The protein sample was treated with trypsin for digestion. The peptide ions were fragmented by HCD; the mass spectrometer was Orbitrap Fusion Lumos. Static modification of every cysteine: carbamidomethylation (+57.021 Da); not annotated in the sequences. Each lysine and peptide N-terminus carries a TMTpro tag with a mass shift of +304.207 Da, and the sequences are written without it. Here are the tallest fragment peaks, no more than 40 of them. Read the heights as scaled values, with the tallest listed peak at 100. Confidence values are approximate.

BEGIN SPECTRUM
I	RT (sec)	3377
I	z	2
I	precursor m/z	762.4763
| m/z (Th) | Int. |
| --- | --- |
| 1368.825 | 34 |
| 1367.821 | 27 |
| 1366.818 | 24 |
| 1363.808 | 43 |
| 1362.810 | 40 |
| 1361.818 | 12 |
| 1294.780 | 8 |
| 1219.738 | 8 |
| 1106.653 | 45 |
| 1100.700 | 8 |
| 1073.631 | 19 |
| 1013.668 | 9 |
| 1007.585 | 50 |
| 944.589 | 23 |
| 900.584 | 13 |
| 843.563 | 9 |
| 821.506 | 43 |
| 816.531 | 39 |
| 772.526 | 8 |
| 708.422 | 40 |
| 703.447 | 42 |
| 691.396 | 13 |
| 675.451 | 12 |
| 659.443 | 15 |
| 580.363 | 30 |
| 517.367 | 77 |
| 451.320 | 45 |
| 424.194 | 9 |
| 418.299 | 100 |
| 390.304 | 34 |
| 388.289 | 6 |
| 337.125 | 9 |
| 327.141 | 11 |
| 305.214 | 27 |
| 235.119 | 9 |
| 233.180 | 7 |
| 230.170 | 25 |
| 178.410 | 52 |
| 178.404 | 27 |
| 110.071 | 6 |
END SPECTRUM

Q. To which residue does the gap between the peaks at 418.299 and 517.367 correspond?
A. Peak-to-peak difference 99.068; matches valine (V), residue mass 99.068.

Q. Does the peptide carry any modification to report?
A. No, nothing to report.

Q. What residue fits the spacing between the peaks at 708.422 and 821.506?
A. Subtraction gives 113.084, which matches the residue mass of leucine or isoleucine (L/I) (113.084).

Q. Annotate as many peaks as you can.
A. 451.320 = y1+, 580.363 = y2+, 708.422 = y3+, 821.506 = y4+, 1007.585 = y5+, 1106.653 = y6+, 418.299 = b1+, 517.367 = b2+, 703.447 = b3+, 816.531 = b4+, 944.589 = b5+, 1073.631 = b6+, 691.396 = y3-NH3+, 390.304 = a1+, 675.451 = a3+, 305.214 = tag ion

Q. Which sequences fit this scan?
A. IVWLQEK 99%

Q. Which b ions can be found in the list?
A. b1, b2, b3, b4, b5 and b6.

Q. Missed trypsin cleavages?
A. No site was missed.

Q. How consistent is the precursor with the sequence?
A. Calculated m/z 762.4757 implies an error of +0.8 ppm.